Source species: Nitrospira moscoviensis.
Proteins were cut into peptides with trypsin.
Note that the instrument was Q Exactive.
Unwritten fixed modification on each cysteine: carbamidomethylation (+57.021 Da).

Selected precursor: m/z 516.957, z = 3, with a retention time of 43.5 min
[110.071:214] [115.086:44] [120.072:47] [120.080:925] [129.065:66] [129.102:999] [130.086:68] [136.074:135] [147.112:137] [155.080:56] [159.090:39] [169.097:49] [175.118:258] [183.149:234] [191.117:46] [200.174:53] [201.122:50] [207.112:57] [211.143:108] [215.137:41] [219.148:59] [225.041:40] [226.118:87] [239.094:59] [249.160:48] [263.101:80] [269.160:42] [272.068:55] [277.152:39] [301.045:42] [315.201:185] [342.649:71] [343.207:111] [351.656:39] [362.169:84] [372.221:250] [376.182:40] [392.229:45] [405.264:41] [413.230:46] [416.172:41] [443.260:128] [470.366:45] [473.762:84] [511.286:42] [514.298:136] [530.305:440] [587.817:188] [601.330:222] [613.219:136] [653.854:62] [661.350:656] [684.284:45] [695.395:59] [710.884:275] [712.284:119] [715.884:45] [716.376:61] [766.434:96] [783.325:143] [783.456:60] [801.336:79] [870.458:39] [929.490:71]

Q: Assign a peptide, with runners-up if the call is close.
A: KVFDLYANVRPAR (0.99)

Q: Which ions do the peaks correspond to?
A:
ion	m/z
immonium F	120.08
y11++	661.35
y9++	530.31
y12++	710.88
y1	175.12
y10++	587.82
immonium Y	136.07
y3	343.21
b2-NH3	211.14
y7-NH3	766.43
int(VFD)	362.17
y8++	473.76
int(FD)	263.10
y8-NH3	929.49
y7	783.46
y6-NH3	695.40
a2	200.17
int(PA)	169.10
int(LY-CO)	249.16
y7++	392.23
precursor-NH3+++	511.29
int(FDL)	376.18
int(LY)	277.15

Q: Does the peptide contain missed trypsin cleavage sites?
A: Yes: after K1 (1 in all).

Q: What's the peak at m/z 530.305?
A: What appears at m/z 530.305 is y9++, namely the last 9 residues (LYANVRPAR), charge 2+.

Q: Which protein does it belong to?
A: Isocitrate dehydrogenase [NAD] catalytic subunit 5, mitochondrial (IDH, A0A0K2GFJ5), residues 88 to 100.

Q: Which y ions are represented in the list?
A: y1, y3, y7, y8, y9, y10, y11 and y12.